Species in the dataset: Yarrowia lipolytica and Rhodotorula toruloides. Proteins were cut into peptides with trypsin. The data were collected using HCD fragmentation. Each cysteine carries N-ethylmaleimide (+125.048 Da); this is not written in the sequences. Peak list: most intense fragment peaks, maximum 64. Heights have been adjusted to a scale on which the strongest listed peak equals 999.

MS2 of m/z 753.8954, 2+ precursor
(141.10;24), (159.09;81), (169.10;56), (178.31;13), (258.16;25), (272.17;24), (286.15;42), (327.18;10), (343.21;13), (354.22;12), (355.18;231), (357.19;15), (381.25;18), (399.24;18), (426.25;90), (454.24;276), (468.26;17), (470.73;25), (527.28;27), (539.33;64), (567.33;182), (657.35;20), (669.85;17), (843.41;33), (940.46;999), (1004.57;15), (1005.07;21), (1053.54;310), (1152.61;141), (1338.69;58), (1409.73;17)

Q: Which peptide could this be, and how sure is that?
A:
1. PAWVLPGEQWAPR [confident]

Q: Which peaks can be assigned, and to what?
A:
| m/z | ion |
|---|---|
| 940.46 | y8 |
| 1053.54 | y9 |
| 454.24 | b4 |
| 355.18 | b3 |
| 567.33 | b5 |
| 1152.61 | y10 |
| 426.25 | a4 |
| 159.09 | imm. W |
| 539.33 | a5 |
| 1338.69 | y11 |
| 169.10 | b2 |
| 286.15 | internal WV |
| 843.41 | y7 |
| 527.28 | y9(2+) |
| 470.73 | y8(2+) |
| 258.16 | internal WV-CO |
| 141.10 | a2 |
| 272.17 | y2 |
| 657.35 | y5 |
| 399.24 | internal WVL |
| 669.85 | y11(2+) |
| 1409.73 | y12 |
| 357.19 | internal AWV |
| 343.21 | y3 |
| 327.18 | a3 |

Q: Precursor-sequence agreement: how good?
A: m/z calculated: 753.8962. Resulting error: -1.1 ppm.

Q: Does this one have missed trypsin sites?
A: None were missed.

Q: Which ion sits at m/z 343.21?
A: m/z 343.21 corresponds to y3, i.e. the last 3 residues (APR), charge 1+.

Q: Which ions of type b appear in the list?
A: b2, b3, b4 and b5.